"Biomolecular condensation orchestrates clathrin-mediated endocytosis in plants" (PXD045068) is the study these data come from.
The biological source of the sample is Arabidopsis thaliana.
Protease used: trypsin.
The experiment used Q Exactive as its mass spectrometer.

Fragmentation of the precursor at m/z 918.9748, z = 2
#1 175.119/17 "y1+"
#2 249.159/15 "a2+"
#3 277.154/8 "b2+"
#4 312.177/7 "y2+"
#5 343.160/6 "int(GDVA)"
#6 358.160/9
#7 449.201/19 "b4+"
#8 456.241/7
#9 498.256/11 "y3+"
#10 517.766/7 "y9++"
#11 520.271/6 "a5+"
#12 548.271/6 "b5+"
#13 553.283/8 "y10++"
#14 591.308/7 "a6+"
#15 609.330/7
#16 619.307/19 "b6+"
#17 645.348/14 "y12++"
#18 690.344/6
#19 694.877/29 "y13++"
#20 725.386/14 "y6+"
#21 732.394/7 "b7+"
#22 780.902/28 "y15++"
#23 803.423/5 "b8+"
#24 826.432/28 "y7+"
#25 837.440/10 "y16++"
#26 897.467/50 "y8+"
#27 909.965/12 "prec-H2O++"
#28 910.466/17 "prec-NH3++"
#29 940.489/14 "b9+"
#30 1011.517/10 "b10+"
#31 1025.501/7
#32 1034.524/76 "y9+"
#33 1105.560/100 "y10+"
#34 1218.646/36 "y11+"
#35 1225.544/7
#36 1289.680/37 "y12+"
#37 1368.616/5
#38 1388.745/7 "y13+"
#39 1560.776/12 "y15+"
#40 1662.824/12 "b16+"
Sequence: YLGDVAIAHATGAVWHR (prob. 99%)
Modifications: none | Calculated monoisotopic mass: 1835.9431 Da | Bonds covered: 13 of 16 | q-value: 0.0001